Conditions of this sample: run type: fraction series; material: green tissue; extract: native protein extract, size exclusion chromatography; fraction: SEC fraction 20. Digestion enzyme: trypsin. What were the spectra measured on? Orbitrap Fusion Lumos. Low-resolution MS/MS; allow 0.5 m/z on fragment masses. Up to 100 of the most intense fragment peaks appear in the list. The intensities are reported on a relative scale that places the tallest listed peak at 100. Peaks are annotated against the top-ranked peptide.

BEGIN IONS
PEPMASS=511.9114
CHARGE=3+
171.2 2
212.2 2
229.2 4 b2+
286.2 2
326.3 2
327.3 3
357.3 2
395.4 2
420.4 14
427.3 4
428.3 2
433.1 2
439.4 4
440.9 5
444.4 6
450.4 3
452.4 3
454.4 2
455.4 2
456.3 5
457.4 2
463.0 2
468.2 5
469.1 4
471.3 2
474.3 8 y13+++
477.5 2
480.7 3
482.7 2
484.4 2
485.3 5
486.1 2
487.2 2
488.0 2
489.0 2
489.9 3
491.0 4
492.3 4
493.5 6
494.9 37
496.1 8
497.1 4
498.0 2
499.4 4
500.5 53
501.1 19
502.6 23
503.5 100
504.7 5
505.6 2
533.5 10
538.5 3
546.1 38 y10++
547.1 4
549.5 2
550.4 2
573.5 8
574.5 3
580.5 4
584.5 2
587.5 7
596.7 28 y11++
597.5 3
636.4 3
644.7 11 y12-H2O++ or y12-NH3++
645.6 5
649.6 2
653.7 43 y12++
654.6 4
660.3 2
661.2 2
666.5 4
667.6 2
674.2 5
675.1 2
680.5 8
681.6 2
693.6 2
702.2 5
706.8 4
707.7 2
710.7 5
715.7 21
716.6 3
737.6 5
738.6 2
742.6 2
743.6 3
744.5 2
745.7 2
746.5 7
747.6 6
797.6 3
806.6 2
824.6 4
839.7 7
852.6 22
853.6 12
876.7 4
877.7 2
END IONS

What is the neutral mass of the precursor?
Using (m/z − 1.00728) × 3, the mass is 1532.712 Da.

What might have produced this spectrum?
NNNTPLHYAGGYGR (confidence 0.99)